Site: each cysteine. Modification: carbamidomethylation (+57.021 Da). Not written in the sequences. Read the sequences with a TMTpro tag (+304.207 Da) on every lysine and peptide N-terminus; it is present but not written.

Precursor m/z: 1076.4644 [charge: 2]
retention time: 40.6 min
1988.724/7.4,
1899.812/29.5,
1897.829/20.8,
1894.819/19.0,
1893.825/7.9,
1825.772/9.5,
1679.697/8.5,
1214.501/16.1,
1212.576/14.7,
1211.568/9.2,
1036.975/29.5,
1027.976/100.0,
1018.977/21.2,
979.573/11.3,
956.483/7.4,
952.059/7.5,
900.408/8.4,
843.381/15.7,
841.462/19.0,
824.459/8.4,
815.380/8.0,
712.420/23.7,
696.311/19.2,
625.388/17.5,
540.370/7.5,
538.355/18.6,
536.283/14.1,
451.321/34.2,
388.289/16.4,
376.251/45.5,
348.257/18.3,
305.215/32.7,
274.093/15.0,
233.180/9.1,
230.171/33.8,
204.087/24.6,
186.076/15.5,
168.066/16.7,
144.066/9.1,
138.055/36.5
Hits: {"ACCFGS(ph)EDESSSK": "99%"}
Calculated mass: 2150.9147 Da
Matched intensity: 36%
Backbone bonds with an ion: 11 of 12
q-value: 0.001
From protein: Inactive serine/threonine-protein kinase TEX14 (TEX14, Q8IWB6)
Specificity: one end was not made by the enzyme
Order not shown by the fragments: S6-E7
Marked peaks: tag ion = 305.215 | a1 = 348.257 | b1 = 376.251 | y1 = 451.321 | b2 = 536.283 | y2 = 538.355 | y3 = 625.388 | b3 = 696.311 | y4 = 712.420 | y5 = 841.462 | b4 = 843.381 | b5 = 900.408 | y6 = 956.483 | y9-H3PO4 = 1211.568

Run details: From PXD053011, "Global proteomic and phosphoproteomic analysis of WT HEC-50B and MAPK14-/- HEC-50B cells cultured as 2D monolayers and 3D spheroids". Origin (species): Homo sapiens. Recorded for this sample: strain: HEC-50B; material: cells; time: 12 days culture; extract: phosphopeptides (Fe-NTA enrichment); mixed conditions: wild type and MAPK14 knockout, 2D monolayer and 3D spheroid; fraction: 3. Digestion enzyme: trypsin. Fragmentation: HCD; instrument: Orbitrap Exploris 480.